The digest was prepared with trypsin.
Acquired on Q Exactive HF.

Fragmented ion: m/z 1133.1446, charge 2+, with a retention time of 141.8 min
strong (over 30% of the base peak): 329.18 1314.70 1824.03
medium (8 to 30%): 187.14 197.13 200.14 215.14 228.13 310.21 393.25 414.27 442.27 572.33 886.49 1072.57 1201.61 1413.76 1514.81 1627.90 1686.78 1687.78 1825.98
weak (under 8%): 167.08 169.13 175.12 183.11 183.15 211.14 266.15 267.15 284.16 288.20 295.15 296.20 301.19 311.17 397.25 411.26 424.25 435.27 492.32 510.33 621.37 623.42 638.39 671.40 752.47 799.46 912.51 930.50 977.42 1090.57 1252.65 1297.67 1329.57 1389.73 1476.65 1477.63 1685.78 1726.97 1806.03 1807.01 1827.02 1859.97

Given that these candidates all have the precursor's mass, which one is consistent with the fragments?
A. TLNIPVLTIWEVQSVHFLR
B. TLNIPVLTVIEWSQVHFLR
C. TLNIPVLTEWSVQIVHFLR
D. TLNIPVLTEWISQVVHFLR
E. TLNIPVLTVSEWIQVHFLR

B, TLNIPVLTVIEWSQVHFLR. Series b and y, matched ions: 16 for A, 20 for B, 15 for C, 15 for D and 17 for E.

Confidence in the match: high
Marked peaks: {"y15": 1824.03, "b3": 329.18, "y10": 1314.70, "b2": 215.14, "y12": 1514.81, "a2": 187.14, "y8": 1072.57, "y9": 1201.61, "int LN-CO": 200.14, "y11": 1413.76, "y13": 1627.90, "y7": 886.49, "b4": 442.27, "b2-H2O": 197.13, "y4": 572.33, "int IPV": 310.21, "a4": 414.27, "int LN": 228.13, "int PVLT": 411.26, "y14": 1726.97, "y1": 175.12, "y15-NH3": 1807.01, "y3": 435.27, "y15(2+)": 912.51, "int PVLTV": 510.33, "int IP": 211.14, "y5": 671.40, "b6": 638.39, "y6": 799.46, "b3-H2O": 311.17, "b4-H2O": 424.25, "a3": 301.19, "int PVLTVI": 623.42, "y2": 288.20, "int IP-CO": 183.15, "b6-NH3": 621.37, "y10-NH3": 1297.67}